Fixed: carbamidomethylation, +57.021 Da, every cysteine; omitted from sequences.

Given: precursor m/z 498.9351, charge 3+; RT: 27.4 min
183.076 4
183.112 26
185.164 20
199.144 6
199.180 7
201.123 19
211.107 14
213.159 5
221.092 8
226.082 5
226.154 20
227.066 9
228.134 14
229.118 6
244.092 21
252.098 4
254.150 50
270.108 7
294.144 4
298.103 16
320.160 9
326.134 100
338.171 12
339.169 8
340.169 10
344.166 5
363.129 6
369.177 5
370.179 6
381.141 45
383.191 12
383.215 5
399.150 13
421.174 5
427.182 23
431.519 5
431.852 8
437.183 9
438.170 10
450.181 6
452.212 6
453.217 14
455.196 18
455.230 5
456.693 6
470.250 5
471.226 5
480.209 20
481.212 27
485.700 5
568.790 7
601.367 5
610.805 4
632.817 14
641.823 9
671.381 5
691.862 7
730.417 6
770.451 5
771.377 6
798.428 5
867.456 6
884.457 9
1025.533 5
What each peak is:
185.164,a2
213.159,b2
383.191,b7^2
568.790,b10^2
601.367,y5
632.817,y11-18^2
641.823,y11^2
730.417,y6
867.456,y7
1025.533,y9
Ranking:
- IVEQGTHEELIAR - 90%
Elemental formula: C64H107N19O22
Explained intensity: 11%
Protein's organism: Chaetomium thermophilum
Precursor neutral mass: 1493.783 Da
Residues the ladder does not order: I1-V2, E3-Q4, G5-T6, E9-L10, I11-R13

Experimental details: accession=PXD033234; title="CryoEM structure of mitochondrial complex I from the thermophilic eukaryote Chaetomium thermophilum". Sample species: Thermochaetoides thermophila. Sample conditions: material: purified mitochondrial complex I. The digestion used trypsin. The measurements used Orbitrap Fusion Lumos as the mass spectrometer and HCD for fragmentation.